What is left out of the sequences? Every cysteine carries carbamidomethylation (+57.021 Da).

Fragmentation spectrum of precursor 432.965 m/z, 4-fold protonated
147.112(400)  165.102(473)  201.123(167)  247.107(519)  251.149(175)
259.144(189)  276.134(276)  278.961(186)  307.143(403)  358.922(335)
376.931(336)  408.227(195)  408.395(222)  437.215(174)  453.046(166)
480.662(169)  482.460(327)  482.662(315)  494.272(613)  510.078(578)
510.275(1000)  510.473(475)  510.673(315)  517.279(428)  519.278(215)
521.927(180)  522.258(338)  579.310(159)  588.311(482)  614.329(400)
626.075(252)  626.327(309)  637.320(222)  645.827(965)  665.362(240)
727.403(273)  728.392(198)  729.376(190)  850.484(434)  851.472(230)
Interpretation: FQYDSTHGKFNGTVK, very strong, 99%
Elemental formula: C78H113N21O24 | Theoretical neutral mass: 1727.8267 Da | Share of listed intensity explained: 28% | Bonds covered: 7 of 14 | Measured neutral mass: 1727.831 Da | Termini: one end was not made by the enzyme
Fragment ions: y12^2 (645.827), y9^2 (494.272), y11^2 (588.311), y8 (850.484), y1 (147.112), b2 (276.134), y6 (665.362), y12-NH3^2 (637.320), y11-H2O^2 (579.310)

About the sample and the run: Material from Mus musculus was analysed. Proteins were digested with trypsin. The mass spectrometer used was Orbitrap Fusion Lumos, with HCD as the fragmentation method.